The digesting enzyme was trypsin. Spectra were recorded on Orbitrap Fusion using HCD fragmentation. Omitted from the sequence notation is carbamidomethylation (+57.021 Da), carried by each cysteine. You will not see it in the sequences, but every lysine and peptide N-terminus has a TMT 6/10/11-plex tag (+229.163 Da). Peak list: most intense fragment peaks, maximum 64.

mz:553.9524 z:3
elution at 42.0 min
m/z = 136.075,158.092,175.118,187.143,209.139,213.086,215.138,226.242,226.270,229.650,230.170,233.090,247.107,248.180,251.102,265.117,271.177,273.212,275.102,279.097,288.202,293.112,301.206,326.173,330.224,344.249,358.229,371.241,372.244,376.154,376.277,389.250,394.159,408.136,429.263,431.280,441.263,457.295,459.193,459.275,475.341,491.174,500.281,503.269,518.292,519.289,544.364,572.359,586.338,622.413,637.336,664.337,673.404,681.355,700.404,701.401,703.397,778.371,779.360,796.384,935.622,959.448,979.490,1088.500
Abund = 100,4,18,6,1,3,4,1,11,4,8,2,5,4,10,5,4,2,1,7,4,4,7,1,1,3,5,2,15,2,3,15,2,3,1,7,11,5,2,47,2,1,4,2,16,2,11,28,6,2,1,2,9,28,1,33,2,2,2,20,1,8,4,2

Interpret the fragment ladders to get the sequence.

Given a precursor m/z of 553.9524 and a charge of 3+, the neutral mass equals 1658.835 Da.

y series from the C-terminal end, starting value H2O + H+ (19.018):
y1 175.118: +156.100 = R
y2 288.202: +113.084 = L/I
y3 389.250: +101.048 = T
y4 518.292: +129.042 = E
y5 681.355: +163.063 = Y
y6 796.384: +115.029 = D
y7 959.448: +163.064 = Y
Delta mass, final y ion to intact peptide (MH+): 700.39 = a gap, left open

The b series goes from the N-terminus, and its starting value is a proton (1.007):
b1 301.206: +300.199 = A with the terminal +229.16
b2 372.244: +71.038 = A
b3 459.275: +87.031 = S
b4 572.359: +113.084 = L/I
b5 701.401: +129.042 = E
b7 979.490: +278.089 = tentatively D + Y, or F + M, or M + M(+15.99), order unknown

Result: AASLEYDYETIR, 1658.835 Da (calculated). The masses do not tell L from I, so that choice is not read from the ladders.

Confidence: 99%
Fragment matches: y1 = 175.118, y2 = 288.202, y3 = 389.250, y4 = 518.292, y5 = 681.355, y6 = 796.384, y7 = 959.448, b1 = 301.206, b2 = 372.244, b3 = 459.275, b4 = 572.359, b5 = 701.401, b7 = 979.490, y1-NH3 = 158.092, y2-NH3 = 271.177, y3-H2O = 371.241, y4-H2O = 500.281, y6-H2O = 778.371, y6-NH3 = 779.360, b3-H2O = 441.263, a1 = 273.212, a2 = 344.249, a3 = 431.280, a4 = 544.364, a5 = 673.404, int TI-CO = 187.143, int TI = 215.138, int YD-CO = 251.102, int EY-CO = 265.117, int EY-H2O = 275.102, int YD = 279.097, int EY = 293.112, int YET = 394.159, int EYD = 408.136, immonium Y = 136.075, tag ion = 230.170